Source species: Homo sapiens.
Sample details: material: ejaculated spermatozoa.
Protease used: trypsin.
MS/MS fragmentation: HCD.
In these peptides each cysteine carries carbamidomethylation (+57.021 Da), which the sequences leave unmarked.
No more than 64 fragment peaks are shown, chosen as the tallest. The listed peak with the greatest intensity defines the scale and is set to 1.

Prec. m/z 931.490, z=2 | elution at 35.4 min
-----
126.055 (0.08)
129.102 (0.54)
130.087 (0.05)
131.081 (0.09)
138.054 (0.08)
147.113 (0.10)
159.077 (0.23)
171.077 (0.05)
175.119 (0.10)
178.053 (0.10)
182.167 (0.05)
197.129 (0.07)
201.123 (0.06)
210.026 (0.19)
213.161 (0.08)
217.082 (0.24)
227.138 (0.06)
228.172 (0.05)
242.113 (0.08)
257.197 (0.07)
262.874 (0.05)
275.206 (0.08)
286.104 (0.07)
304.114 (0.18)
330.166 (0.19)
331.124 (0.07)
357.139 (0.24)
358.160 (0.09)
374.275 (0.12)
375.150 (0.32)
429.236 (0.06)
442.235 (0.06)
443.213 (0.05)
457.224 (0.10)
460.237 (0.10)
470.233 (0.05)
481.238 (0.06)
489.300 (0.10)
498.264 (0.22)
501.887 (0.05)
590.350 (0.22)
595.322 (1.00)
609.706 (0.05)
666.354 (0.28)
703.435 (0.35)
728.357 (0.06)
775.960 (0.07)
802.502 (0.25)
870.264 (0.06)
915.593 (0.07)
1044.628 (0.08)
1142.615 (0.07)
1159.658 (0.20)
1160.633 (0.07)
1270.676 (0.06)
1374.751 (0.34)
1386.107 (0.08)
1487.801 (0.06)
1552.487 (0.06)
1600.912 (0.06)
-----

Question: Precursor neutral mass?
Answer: 1860.965 Da = 2 × (m/z − 1.00728).

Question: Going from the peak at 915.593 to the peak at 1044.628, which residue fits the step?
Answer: Here the gap is 129.035, a match for glutamate (E) with its residue mass of 129.043.

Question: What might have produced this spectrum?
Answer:
- ASTDLSQDELVLTDVKK	almost certain

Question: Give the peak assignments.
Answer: y1 147.113, y2 275.206, y3 374.275, y4 489.300, y5 590.350, y6 703.435, y7 802.502, y8 915.593, y9 1044.628, y10 1159.658, y12 1374.751, b2 159.077, b4 375.150, y1-H2O 129.102, y1-NH3 130.087, y2-H2O 257.197, b3-H2O 242.113, b4-H2O 357.139, a2 131.081, internal STD-H2O 286.104, internal STD 304.114, internal TDL 330.166, internal SQD 331.124, internal DEL 358.160, internal VLTD 429.236

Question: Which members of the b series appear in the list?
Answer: b2 and b4.